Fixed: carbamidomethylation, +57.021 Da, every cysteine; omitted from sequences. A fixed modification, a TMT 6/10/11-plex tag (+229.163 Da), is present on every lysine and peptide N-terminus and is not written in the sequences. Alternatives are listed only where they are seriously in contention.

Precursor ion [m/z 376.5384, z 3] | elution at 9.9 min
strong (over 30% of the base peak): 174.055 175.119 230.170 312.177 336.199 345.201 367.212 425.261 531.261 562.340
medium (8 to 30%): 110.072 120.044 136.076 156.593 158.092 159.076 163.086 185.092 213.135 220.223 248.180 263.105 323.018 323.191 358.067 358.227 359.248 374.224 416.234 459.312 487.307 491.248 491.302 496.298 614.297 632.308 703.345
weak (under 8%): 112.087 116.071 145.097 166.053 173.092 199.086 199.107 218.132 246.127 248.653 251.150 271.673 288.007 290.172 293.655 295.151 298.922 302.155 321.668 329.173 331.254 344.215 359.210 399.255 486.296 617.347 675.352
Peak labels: y1 175.119; y2 312.177; y2++ 156.593; y3 425.261; y3++ 213.135; y4 496.298; y4++ 248.653; b1 345.201; b2 416.234; b3 531.261; b4 632.308; b5 703.345; y1-NH3 158.092; y2-NH3 295.151; y5-H2O++ 290.172; b4-H2O 614.297; a5 675.352; int(TA-CO) 145.097; int(TA) 173.092; int(LH) 251.150; imm H 110.072; imm R-NH3 112.087; whole tag 230.170
Peptide matches:
* DADTALHR, 99%
Molecular formula: C44[13C]4H79N14[15N]O16; Error: -0.0 ppm; Matched intensity: 47%; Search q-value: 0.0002; Measured neutral mass: 1126.593 Da; Residues whose order the peaks leave open: none

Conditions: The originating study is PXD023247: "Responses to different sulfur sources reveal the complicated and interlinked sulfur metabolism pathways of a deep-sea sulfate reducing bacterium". Sample source (organism): Oceanidesulfovibrio marinus. The protease used was trypsin. Fragmentation: HCD; instrument: Q Exactive Plus.